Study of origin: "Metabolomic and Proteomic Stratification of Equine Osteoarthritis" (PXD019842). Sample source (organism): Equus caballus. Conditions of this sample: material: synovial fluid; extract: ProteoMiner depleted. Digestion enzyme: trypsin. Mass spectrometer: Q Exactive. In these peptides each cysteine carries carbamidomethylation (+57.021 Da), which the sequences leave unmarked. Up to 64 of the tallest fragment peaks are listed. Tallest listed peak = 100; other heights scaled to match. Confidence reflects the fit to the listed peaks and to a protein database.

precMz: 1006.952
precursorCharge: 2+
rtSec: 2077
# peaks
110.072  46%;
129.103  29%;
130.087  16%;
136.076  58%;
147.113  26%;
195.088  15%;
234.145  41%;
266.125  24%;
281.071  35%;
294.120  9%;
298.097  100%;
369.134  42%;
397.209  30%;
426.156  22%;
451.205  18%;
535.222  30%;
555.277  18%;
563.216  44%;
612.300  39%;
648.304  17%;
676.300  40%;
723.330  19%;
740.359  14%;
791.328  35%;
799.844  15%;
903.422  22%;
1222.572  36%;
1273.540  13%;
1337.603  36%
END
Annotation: immonium H 110.072 | y1-H2O 129.103 | y1-NH3 130.087 | immonium Y 136.076 | y1 147.113 | int GH 195.088 | y2 234.145 | int HAG 266.125 | b2 298.097 | b3 369.134 | y3 397.209 | b4 426.156 | a5 535.222 | y5 555.277 | b5 563.216 | y6 612.300 | a6 648.304 | b6 676.300 | y7-NH3 723.330 | y7 740.359 | b7 791.328 | b15-H2O++ 799.844 | y8 903.422 | y11 1222.572 | b11 1273.540 | y12 1337.603
Peptide call: CHAGHLN(+0.98)GVYYQGGTYSK
P(correct): 99%
Alternatives: none close
Matched intensity: 93%; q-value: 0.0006; Protein's organism: Equus caballus; Precursor neutral mass: 2011.889 Da; Residues the ladder does not order: C1-H2, G8-Y10, G14-T15